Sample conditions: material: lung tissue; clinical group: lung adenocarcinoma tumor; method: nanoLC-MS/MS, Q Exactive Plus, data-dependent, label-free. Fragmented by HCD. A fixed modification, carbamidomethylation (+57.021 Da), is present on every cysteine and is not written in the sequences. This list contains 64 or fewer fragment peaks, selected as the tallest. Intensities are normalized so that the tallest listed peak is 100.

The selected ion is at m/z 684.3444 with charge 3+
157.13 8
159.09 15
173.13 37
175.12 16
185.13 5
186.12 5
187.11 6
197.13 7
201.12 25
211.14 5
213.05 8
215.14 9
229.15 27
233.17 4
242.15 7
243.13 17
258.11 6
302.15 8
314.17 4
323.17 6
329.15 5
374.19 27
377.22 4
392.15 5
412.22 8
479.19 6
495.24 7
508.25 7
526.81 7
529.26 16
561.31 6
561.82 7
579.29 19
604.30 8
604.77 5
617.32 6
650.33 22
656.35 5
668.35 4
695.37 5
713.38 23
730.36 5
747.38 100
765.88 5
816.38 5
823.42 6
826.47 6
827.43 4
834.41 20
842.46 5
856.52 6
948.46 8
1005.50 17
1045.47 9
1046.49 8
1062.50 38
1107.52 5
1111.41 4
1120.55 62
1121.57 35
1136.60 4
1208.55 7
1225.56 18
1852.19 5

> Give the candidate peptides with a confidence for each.
SLQEALAIYGGNSPAAMTTR
Certainty: almost certain

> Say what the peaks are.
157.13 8 int AL-CO
159.09 15 ?
173.13 37 a2
175.12 16 y1
185.13 5 int AL
186.12 5 ?
187.11 6 ?
197.13 7 ?
201.12 25 b2
211.14 5 ?
213.05 8 ?
215.14 9 ?
229.15 27 ?
233.17 4 ?
242.15 7 int LQ
243.13 17 ?
258.11 6 int QE
302.15 8 ?
314.17 4 ?
323.17 6 ?
329.15 5 int QEA
374.19 27 y7^2+
377.22 4 y3
392.15 5 int YGGN
412.22 8 ?
479.19 6 ?
495.24 7 ?
508.25 7 y4
526.81 7 ?
529.26 16 b5
561.31 6 ?
561.82 7 ?
579.29 19 y5
604.30 8 ?
604.77 5 y12-NH3^2+
617.32 6 ?
650.33 22 y6
656.35 5 ?
668.35 4 ?
695.37 5 b7-H2O
713.38 23 b7
730.36 5 ?
747.38 100 y7
765.88 5 ?
816.38 5 ?
823.42 6 ?
826.47 6 b8
827.43 4 ?
834.41 20 y8
842.46 5 ?
856.52 6 ?
948.46 8 y9
1005.50 17 ?
1045.47 9 y11-NH3
1046.49 8 ?
1062.50 38 y11
1107.52 5 ?
1111.41 4 ?
1120.55 62 ?
1121.57 35 ?
1136.60 4 ?
1208.55 7 ?
1225.56 18 y12
1852.19 5 ?